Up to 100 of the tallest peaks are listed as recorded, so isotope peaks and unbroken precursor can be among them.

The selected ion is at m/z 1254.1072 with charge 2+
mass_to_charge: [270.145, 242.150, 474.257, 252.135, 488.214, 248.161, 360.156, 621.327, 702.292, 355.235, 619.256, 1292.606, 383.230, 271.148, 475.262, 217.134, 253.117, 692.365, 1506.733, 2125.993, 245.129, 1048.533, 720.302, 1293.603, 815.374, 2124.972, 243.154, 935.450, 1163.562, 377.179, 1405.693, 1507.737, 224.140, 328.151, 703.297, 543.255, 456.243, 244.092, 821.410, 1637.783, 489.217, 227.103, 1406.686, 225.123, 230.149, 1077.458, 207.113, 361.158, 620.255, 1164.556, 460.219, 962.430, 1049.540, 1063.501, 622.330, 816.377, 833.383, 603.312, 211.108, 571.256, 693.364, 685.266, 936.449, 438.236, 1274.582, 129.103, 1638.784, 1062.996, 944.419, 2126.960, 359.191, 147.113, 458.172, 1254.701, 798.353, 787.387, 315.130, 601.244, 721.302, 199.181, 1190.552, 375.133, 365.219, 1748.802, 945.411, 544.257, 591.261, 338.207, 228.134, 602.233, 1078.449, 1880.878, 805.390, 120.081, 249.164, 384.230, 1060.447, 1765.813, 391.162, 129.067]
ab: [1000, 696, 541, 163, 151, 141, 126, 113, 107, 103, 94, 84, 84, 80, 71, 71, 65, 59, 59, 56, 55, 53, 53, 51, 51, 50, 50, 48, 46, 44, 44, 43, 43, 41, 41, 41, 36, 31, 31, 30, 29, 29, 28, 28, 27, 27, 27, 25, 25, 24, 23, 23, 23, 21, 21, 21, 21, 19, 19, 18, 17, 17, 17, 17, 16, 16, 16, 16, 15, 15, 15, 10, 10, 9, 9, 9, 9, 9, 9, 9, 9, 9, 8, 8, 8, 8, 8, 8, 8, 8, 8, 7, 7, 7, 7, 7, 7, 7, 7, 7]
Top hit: (ac)-NLIPFDQMTIEDLNEAFPETK
Reliability: leaning, 80%
Observed mass: 2506.200 Da
Marked peaks: 120.081 is imm F; 129.067 is a_1; 129.103 is y_1-H2O; 147.113 is y_1; 217.134 is internal PF-CO; 227.103 is internal PE; 228.134 is internal LN; 230.149 is y_2-H2O; 242.150 is a_2; 243.154 is a_2 13C; 244.092 is internal DQ; 245.129 is internal PF; 248.161 is y_2; 249.164 is y_2 13C; 252.135 is b_2-H2O; 253.117 is b_2-NH3; 270.145 is b_2; 271.148 is b_2 13C; 315.130 is internal NEA; 328.151 is internal PET; 355.235 is a_3; 359.191 is y_3-H2O; 360.156 is internal PFD; 361.158 is internal QMT; 365.219 is b_3-H2O; 375.133 is internal DQM; 383.230 is b_3; 384.230 is b_3 13C; 391.162 is internal FDQ; 456.243 is y_4-H2O; 474.257 is y_4; 475.262 is y_4 13C; 488.214 is internal PFDQ; 489.217 is internal PFDQ 13C; 603.312 is y_5-H2O; 619.256 is internal PFDQM; 620.255 is internal PFDQM 13C; 621.327 is y_5; 622.330 is y_5 13C; 692.365 is y_6; 693.364 is y_6 13C; 720.302 is internal PFDQMT; 721.302 is internal PFDQMT 13C; 821.410 is y_7; 935.450 is y_8; 936.449 is y_8 13C; 1048.533 is y_9; 1049.540 is y_9 13C; 1062.996 is y_18(2+); 1063.501 is y_18(2+) 13C; 1163.562 is y_10; 1164.556 is y_10 13C; 1274.582 is y_11-H2O; 1292.606 is y_11; 1293.603 is y_11 13C; 1405.693 is y_12; 1406.686 is y_12 13C; 1506.733 is y_13; 1507.737 is y_13 13C; 1637.783 is y_14; 1638.784 is y_14 13C; 1748.802 is y_15-NH3; 1880.878 is y_16; 2124.972 is y_18; 2125.993 is y_18 13C

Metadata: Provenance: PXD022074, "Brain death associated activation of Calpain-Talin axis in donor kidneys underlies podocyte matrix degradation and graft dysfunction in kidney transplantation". Taxonomy: Homo sapiens. The proteins were cleaved with trypsin. For these measurements the instrument was Q Exactive HF.